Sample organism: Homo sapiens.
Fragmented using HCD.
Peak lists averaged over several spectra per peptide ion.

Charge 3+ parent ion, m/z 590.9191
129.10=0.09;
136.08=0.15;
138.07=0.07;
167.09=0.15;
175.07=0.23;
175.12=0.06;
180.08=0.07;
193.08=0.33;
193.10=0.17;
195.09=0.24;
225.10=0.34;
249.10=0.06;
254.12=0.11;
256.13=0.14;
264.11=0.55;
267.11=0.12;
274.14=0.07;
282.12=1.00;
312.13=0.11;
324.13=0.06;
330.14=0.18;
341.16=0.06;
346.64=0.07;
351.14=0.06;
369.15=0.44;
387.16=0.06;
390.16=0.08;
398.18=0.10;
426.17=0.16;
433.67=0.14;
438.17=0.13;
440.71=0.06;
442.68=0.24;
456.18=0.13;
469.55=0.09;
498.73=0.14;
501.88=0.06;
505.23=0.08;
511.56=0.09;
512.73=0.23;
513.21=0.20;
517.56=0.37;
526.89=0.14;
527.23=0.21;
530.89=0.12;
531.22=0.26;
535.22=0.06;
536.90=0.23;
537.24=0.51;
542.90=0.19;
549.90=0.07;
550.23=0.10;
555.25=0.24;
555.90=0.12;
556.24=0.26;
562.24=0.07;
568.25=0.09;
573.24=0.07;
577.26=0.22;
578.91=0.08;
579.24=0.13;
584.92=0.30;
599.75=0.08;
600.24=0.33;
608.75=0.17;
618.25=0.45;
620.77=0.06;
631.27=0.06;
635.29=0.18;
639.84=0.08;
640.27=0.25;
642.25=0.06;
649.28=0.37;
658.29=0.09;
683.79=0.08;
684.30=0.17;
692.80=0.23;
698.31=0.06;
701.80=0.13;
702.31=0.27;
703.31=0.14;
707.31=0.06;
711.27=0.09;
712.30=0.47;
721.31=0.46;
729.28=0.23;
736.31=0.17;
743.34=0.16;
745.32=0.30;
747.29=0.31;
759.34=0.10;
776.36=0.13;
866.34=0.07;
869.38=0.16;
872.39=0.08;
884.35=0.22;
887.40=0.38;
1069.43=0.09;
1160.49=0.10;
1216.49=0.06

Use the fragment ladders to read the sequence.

A neutral mass of 1769.735 Da follows from the precursor at m/z 590.9191 with charge 3+.

The y ladder begins at 19.018 (water plus a proton) and is read from the C-terminus:
y2 193.08: +174.06 = a gap that could be A + C, or S + S
y3 330.14: +137.06 = H
y4 387.16: +57.02 = G
y6 531.22: +144.06 = a gap that could be G + S
y7 618.25: +87.03 = S
y8 747.29: +129.04 = E
y9 884.35: +137.06 = H
y11 1069.43: +185.08 = a gap that could be A + N, or G + Q
y12 1216.49: +147.06 = F
Spacing between the final y ion and MH+: 554.25 = unidentified residues

b-ion series, N-terminus onward, starting at 1.007 (a proton):
b? 282.12: +281.11 = unidentified residues
b? 369.15: +87.03 = S
b? 456.18: +87.03 = S
b? 555.25: +99.07 = V
b? 702.31: +147.06 = F
b? 759.34: +57.03 = G
b? 887.40: +128.06 = Q

What the steps support is [gap 281.11]SSVFGQHES[gap 144.06]GH[gap 174.06]; they leave the rest open.

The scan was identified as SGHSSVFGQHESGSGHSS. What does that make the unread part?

The gap of 281.11 is SGH, calculated 281.112.
The gap of 144.06 is GS, calculated 144.053.
The gap of 174.06 is SS, calculated 174.064.
Its calculated mass is 1769.735 Da, and the precursor gives 1769.735.

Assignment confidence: high
Annotation: {"y2": 193.08, "y3": 330.14, "y4": 387.16, "y6": 531.22, "y7": 618.25, "y8": 747.29, "y9": 884.35, "y9(2+)": 442.68, "y11": 1069.43, "y11(2+)": 535.22, "y12": 1216.49, "y12(2+)": 608.75, "y13(2+)": 658.29, "y14(2+)": 701.80, "y15(2+)": 745.32, "y16(3+)": 542.90, "b3": 282.12, "b4": 369.15, "b5": 456.18, "b6": 555.25, "b7": 702.31, "b8": 759.34, "b9": 887.40, "b10(2+)": 512.73, "b11(2+)": 577.26, "b12(2+)": 620.77, "b13(2+)": 649.28, "b14(2+)": 692.80, "b15(2+)": 721.31, "y2-18": 175.07, "y3-18": 312.13, "y6-18": 513.21, "y7-18": 600.24, "y8-18": 729.28, "y9-18": 866.34, "y9-18(2+)": 433.67, "y12-18(2+)": 599.75, "y15-18(2+)": 736.31, "b3-18": 264.11, "b4-18": 351.14, "b5-18": 438.17, "b6-18": 537.24, "b11-18(2+)": 568.25, "b13-18(2+)": 640.27, "b14-18(2+)": 683.79, "b15-18(2+)": 712.30, "a3": 254.12, "a4": 341.16, "parent-18(3+)": 584.92, "internal GH-28": 167.09, "internal GH": 195.09, "internal HS": 225.10, "internal HE-18": 249.10, "internal SSV-18": 256.13, "internal HE": 267.11, "internal SSV": 274.14}